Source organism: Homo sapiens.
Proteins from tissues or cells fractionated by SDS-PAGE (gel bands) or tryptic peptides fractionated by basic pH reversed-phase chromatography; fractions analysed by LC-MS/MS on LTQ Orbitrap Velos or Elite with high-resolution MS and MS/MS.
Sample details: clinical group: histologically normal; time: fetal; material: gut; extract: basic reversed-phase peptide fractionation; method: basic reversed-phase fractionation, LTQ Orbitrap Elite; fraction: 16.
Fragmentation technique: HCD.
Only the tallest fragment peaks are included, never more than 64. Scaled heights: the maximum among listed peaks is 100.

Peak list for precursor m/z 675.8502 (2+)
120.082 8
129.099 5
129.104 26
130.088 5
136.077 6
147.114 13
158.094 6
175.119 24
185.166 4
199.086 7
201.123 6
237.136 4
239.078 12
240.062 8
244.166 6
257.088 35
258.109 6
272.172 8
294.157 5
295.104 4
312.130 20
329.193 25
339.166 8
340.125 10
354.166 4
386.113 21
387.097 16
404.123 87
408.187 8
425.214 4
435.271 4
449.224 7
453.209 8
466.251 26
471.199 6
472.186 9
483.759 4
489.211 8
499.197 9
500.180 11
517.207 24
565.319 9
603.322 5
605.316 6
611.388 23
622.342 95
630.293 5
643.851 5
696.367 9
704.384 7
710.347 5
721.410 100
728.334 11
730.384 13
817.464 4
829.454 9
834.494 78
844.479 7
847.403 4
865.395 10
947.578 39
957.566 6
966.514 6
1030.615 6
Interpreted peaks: 158.09 (y1-NH3), 175.12 (y1), 237.14 (int(VH)), 272.17 (y2), 294.16 (int(GVH)), 329.19 (y3), 386.11 (b3-H2O), 387.10 (b3-NH3), 404.12 (b3), 449.22 (y4-NH3), 466.25 (y4), 489.21 (a4), 499.20 (b4-H2O), 500.18 (b4-NH3), 517.21 (b4), 565.32 (y5), 605.32 (y6-NH3), 622.34 (y6), 630.29 (b5), 704.38 (y7-NH3), 721.41 (y7), 817.46 (y8-NH3), 834.49 (y8), 947.58 (y9)
ID: [Carbamyl]-N[Deamidated]NMLLVGVHGPR, low, 55%; or [Carbamyl]-NN[Deamidated]MLLVGVHGPR, low, 45%
The peaks do not settle the modification site.
From protein: Filamin-A (FLNA, P21333)
Measured neutral mass: 1349.686 Da